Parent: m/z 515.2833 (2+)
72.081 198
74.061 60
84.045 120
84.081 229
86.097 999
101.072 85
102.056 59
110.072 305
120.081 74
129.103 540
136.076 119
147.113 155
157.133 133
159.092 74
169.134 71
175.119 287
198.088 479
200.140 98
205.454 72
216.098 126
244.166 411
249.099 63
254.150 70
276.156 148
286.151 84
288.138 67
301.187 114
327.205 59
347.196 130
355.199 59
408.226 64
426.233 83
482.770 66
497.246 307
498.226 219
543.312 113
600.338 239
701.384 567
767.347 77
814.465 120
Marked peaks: y2 +KE 276.156, y3 +A 347.196, y5 +PV 543.312, y6 +G 600.338, y7 +T 701.384, y8 +I 814.465, b3 +GSA 216.098, b3-H2O 198.088, internal AK 200.140, internal GPV 254.150, internal TGPV 355.199, immonium V 72.081, immonium T 74.061, immonium E-H2O 84.045, immonium K-NH3 84.081, immonium L/I 86.097, immonium E 102.056
Interpretation: GSAITGPVAKE (almost certain)
PTMs: none
Chemical formula: C44H76N12O16
Calculated monoisotopic mass: 1028.5502 Da
Share of listed intensity explained: 52%
Bonds covered: 6 of 10
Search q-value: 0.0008
Species: Homo sapiens
Peptide ends: one end was not made by the enzyme

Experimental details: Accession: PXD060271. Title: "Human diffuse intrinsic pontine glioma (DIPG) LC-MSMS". The sample analysed here came from Homo sapiens. Experimental condition: material: cells; extract: anti-Flag immunoprecipitation. Peptides were produced with trypsin as the protease. The mass spectrometer used was Q Exactive HF, with HCD as the fragmentation method.